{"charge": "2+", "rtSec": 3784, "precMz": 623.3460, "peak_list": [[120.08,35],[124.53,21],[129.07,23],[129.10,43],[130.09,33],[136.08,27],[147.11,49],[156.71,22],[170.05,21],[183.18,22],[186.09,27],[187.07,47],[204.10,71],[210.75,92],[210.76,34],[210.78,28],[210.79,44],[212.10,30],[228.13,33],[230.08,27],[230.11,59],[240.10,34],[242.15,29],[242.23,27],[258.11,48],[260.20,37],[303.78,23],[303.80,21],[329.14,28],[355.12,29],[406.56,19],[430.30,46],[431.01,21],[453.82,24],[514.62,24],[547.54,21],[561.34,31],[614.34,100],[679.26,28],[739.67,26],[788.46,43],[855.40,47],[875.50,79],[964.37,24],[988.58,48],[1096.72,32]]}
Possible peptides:
#1 QELSNLMGILK [99%]
Theoretical neutral mass: 1244.6799 Da | Precursor mass error: -1.9 ppm | Cleavages seen: 7 of 10 | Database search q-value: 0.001 | Protein: Early endosome antigen 1-like (LOC116305142, A0A6P8IUA8) | Protein positions: 835-845 | Measured neutral mass: 1244.677 Da | Residues whose order the peaks leave open: Q1-E2, N5-L6, G8-I9
Peaks accounted for: 147.11 -> y1, 260.20 -> y2, 430.30 -> y4, 561.34 -> y5, 788.46 -> y7, 875.50 -> y8, 988.58 -> y9, 258.11 -> b2, 129.10 -> y1-18, 130.09 -> y1-17, 240.10 -> b2-18, 855.40 -> b8-18, 230.11 -> a2, 614.34 -> prec-18^2

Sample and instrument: Sampled organism(s): Actinia fragacea. Conditions of this sample: extract: SDT buffer protein extract, trypsin digest. The protease used was trypsin. Peptides were fragmented with HCD and the spectra were recorded on Q Exactive HF.